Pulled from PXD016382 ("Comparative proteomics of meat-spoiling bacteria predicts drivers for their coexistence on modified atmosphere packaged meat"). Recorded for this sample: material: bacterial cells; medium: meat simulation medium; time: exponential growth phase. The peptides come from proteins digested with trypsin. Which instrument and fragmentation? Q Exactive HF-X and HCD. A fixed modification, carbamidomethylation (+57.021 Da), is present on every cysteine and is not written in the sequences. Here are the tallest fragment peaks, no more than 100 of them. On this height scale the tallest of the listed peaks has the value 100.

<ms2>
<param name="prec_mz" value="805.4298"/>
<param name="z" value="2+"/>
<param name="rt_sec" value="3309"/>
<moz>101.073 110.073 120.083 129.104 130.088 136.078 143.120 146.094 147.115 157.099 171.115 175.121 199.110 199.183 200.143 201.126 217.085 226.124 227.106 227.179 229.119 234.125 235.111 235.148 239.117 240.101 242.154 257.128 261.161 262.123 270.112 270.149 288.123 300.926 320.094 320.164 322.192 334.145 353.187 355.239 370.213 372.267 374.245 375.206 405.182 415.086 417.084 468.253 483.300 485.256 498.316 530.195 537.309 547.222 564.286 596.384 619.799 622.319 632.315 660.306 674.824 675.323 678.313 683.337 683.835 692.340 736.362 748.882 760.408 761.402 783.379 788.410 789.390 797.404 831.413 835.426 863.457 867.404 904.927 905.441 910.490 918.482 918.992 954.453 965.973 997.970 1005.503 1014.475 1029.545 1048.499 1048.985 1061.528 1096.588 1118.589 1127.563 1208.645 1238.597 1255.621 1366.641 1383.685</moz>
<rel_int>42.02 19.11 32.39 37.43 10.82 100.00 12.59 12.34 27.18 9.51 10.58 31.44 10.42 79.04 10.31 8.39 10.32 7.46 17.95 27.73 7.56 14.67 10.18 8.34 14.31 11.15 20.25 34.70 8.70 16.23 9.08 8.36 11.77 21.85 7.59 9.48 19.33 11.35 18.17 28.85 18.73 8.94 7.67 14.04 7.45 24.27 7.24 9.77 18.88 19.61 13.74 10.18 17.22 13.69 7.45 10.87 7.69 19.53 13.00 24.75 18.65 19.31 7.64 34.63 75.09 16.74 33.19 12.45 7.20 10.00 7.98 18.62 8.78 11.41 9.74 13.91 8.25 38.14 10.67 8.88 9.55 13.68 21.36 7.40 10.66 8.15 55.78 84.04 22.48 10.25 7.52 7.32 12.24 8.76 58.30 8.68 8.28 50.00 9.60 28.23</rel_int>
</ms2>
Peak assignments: Q immonium 101.073, H immonium 110.073, F immonium 120.083, Y immonium 136.078, y1 175.121, a2 199.183, b2 227.179, int IQ 242.154, int QQ 257.128, int LF 261.161, y2 322.192, b3 355.239, int IQQ 370.213, b4 483.300, y3 485.256, y8²⁺ 564.286, b5 596.384, y9-NH3²⁺ 619.799, y4 622.319, y10-NH3²⁺ 683.835, y10²⁺ 692.340, y5 736.362, y11²⁺ 748.882, y6 867.404, y7 1014.475, y8 1127.563, y9-NH3 1238.597, y9 1255.621, y10 1383.685
First choice: LIQQLFMNHYFR
Confidence in the match: almost certain, 99%
Formula: C76H112N20O17S; Precursor mass error: +13.4 ppm; Matched intensity: 50%; Bonds covered: 11 of 11; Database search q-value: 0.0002; Taxon: Carnobacterium maltaromaticum; Order not shown by the fragments: none